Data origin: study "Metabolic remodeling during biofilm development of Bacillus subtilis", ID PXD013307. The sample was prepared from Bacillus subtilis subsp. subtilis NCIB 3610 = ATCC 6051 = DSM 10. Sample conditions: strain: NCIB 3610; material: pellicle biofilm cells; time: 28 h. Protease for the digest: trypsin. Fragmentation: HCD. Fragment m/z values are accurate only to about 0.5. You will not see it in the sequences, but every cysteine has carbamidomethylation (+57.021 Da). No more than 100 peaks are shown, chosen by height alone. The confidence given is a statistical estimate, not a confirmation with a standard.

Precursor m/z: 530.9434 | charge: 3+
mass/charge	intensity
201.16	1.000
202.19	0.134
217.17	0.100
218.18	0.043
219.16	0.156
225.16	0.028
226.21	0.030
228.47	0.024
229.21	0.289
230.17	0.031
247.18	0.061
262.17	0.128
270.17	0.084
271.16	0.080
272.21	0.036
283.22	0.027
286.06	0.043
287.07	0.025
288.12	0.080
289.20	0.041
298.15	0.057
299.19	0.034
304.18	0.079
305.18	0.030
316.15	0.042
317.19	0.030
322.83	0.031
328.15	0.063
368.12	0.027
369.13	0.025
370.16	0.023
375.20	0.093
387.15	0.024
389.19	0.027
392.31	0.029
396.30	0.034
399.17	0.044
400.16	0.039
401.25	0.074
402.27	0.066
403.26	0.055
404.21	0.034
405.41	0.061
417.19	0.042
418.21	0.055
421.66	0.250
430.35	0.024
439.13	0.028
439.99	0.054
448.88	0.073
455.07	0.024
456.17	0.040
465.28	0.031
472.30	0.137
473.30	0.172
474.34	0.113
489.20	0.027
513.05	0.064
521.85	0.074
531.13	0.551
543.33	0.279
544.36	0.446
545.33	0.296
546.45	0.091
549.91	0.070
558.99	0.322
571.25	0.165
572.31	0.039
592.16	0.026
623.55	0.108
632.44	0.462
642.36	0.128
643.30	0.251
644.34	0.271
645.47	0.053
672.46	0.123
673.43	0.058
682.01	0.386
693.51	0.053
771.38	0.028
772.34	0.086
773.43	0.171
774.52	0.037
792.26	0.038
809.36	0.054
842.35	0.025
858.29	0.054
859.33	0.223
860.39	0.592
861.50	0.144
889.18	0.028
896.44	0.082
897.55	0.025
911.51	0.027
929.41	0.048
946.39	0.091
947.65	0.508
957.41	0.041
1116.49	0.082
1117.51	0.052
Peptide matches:
- DIVFGYSHTPVLDK - firm
Molecular formula: C74H111N17O22 | Precursor error: -0.4 ppm | Intensity explained: 31% | Source protein: High-affinity zinc uptake system ATP-binding protein ZnuC (znuC, O34946) | Position in protein: 8-21 | Precursor neutral mass: 1589.808 Da | Order not shown by the fragments: D1-I2, G5-Y6, P10-V11, D13-K14
Annotated peaks: y2 (262.17) | y3 (375.20) | y5 (571.25) | y6 (672.46) | y7 (809.36) | y7++ (405.41) | y8 (896.44) | y10 (1116.49) | y10++ (558.99) | y11++ (632.44) | y12++ (682.01) | b2 (229.21) | b3 (328.15) | y11-H2O++ (623.55) | a2 (201.16) | y5 13C (572.31) | y6 13C (673.43) | y8 13C (897.55)